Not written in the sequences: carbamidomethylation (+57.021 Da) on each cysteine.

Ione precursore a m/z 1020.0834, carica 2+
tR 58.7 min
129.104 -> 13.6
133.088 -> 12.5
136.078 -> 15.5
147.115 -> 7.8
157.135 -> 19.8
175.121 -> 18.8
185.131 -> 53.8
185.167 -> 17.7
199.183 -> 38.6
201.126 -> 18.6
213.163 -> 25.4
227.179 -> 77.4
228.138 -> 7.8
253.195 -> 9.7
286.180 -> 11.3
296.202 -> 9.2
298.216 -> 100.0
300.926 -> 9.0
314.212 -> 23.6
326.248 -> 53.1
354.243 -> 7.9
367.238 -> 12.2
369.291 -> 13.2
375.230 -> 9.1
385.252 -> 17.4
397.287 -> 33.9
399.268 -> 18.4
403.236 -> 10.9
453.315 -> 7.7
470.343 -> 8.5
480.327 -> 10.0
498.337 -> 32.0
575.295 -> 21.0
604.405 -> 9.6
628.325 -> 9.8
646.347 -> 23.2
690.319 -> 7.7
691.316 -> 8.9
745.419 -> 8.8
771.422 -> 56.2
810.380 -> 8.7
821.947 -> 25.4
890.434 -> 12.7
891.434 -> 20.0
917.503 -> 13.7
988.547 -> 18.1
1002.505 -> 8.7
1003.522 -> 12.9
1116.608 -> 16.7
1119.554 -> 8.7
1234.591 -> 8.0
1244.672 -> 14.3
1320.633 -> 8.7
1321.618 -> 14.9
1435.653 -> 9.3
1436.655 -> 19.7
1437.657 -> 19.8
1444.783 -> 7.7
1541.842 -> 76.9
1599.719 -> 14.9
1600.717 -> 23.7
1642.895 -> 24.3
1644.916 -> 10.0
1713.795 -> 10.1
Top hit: AILVTPSLQQATAVAAEVEK (prob. 99%)
Elemental formula: C90H155N23O30; Bonds covered: 13 of 19; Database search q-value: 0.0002; Source protein: Histidinol dehydrogenase (hisD, A0A1D2LKB4); Protein positions: 265-284; Species: Brochothrix thermosphacta
Matched peaks:
129.104 -> 13.6 <y_1-H2O>
133.088 -> 12.5 <?>
136.078 -> 15.5 <?>
147.115 -> 7.8 <y_1>
157.135 -> 19.8 <a_2>
175.121 -> 18.8 <?>
185.131 -> 53.8 <b_2>
185.167 -> 17.7 <int(LV-CO)>
199.183 -> 38.6 <?>
201.126 -> 18.6 <int(VT)>
213.163 -> 25.4 <int(LV)>
227.179 -> 77.4 <?>
228.138 -> 7.8 <?>
253.195 -> 9.7 <?>
286.180 -> 11.3 <?>
296.202 -> 9.2 <int(LVT-H2O)>
298.216 -> 100.0 <b_3>
300.926 -> 9.0 <?>
314.212 -> 23.6 <int(LVT)>
326.248 -> 53.1 <?>
354.243 -> 7.9 <?>
367.238 -> 12.2 <?>
369.291 -> 13.2 <a_4>
375.230 -> 9.1 <y_3>
385.252 -> 17.4 <?>
397.287 -> 33.9 <b_4>
399.268 -> 18.4 <?>
403.236 -> 10.9 <?>
453.315 -> 7.7 <?>
470.343 -> 8.5 <a_5>
480.327 -> 10.0 <b_5-H2O>
498.337 -> 32.0 <b_5>
575.295 -> 21.0 <?>
604.405 -> 9.6 <?>
628.325 -> 9.8 <?>
646.347 -> 23.2 <y_6>
690.319 -> 7.7 <?>
691.316 -> 8.9 <?>
745.419 -> 8.8 <y_7>
771.422 -> 56.2 <y_15++>
810.380 -> 8.7 <?>
821.947 -> 25.4 <y_16++>
890.434 -> 12.7 <?>
891.434 -> 20.0 <?>
917.503 -> 13.7 <y_9>
988.547 -> 18.1 <y_10>
1002.505 -> 8.7 <?>
1003.522 -> 12.9 <?>
1116.608 -> 16.7 <y_11>
1119.554 -> 8.7 <?>
1234.591 -> 8.0 <?>
1244.672 -> 14.3 <y_12>
1320.633 -> 8.7 <?>
1321.618 -> 14.9 <?>
1435.653 -> 9.3 <?>
1436.655 -> 19.7 <?>
1437.657 -> 19.8 <?>
1444.783 -> 7.7 <y_14>
1541.842 -> 76.9 <y_15>
1599.719 -> 14.9 <?>
1600.717 -> 23.7 <?>
1642.895 -> 24.3 <y_16>
1644.916 -> 10.0 <?>
1713.795 -> 10.1 <?>
Further peaks fit a co-eluting peptide: LIVLYDSNDISLDGDLDR/2 at m/z 1018.53, with y_1 (175.121), b_2 (227.179), b_3 (326.248), y_3 (403.236), y_6 (690.319), y_8 (890.434), y_9 (1003.522)

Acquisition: Conditions of this sample: material: bacterial cells; medium: meat simulation medium; time: exponential growth phase. Digestion of the proteins employed trypsin. For these measurements the instrument was Q Exactive HF-X and fragmentation was done by HCD.